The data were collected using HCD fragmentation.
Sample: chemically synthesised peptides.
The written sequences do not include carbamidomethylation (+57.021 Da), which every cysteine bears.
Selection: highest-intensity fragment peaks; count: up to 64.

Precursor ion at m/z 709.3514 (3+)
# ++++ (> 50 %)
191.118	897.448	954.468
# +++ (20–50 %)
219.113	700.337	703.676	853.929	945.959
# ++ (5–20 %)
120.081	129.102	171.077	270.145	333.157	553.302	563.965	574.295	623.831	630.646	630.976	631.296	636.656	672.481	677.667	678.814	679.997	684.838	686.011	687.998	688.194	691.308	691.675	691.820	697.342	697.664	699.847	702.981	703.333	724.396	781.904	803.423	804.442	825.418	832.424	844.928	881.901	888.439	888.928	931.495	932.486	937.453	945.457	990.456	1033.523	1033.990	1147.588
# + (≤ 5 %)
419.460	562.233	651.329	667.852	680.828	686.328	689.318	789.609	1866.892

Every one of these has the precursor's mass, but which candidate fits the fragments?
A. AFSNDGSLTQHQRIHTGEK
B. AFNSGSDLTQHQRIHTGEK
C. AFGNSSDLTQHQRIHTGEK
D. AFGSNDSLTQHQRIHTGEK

Option B.

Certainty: secure, 99%
Annotation:
mz,ion
120.081,immonium F
129.102,y1-H2O
191.118,a2
219.113,b2
333.157,b3
553.302,y9++
667.852,y11++
703.676,precursor-NH3+++
724.396,y12++
781.904,y13++
825.418,y14++
844.928,y15-H2O++
853.929,y15++
888.439,b16-H2O++
888.928,b16-NH3++
897.448,b16++
945.457,y17-H2O++
945.959,y17-NH3++
954.468,y17++
990.456,b18++